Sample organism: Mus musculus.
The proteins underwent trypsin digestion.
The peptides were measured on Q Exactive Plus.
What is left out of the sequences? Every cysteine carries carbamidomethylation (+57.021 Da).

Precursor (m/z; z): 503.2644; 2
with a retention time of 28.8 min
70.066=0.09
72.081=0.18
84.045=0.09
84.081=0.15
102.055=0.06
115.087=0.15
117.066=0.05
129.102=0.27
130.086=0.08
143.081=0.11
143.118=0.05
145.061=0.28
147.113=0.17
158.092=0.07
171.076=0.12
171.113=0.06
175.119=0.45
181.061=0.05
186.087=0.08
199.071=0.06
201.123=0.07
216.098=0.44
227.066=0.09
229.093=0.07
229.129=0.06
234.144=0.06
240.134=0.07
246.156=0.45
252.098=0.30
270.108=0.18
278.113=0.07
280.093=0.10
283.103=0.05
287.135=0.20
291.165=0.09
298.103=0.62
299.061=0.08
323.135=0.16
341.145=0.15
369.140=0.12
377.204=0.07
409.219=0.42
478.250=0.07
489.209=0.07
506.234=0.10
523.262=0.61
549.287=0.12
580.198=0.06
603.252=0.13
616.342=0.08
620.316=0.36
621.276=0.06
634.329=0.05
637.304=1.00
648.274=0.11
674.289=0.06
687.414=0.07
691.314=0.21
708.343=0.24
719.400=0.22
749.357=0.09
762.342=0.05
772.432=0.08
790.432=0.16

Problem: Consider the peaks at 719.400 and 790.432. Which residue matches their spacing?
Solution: They sit 71.032 apart, and that matches alanine (A) (residue mass 71.037).

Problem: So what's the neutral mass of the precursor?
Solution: Neutral mass: 1004.514 Da; formula: (m/z − 1.00728) × 2.

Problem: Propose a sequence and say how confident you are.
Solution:
1. SGAAVAATTEK [99%]

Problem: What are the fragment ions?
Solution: b3 at 216.098, b2 at 145.061, y1-H2O at 129.102, y7 at 719.400, b4 at 287.135, Imm-V at 72.081, y1 at 147.113, y8 at 790.432, Imm-K-NH3 at 84.081, y5 at 549.287, Imm-E-H2O at 84.045, y1-NH3 at 130.086, y3 at 377.204, y4 at 478.250, Imm-E at 102.055, a2 at 117.066

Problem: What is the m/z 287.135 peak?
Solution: mz=287.135; ion=b4; description=the first 4 residues (SGAA), charge 1+

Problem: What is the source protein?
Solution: Ferrochelatase, mitochondrial (Fech, P22315), residues 38 to 48.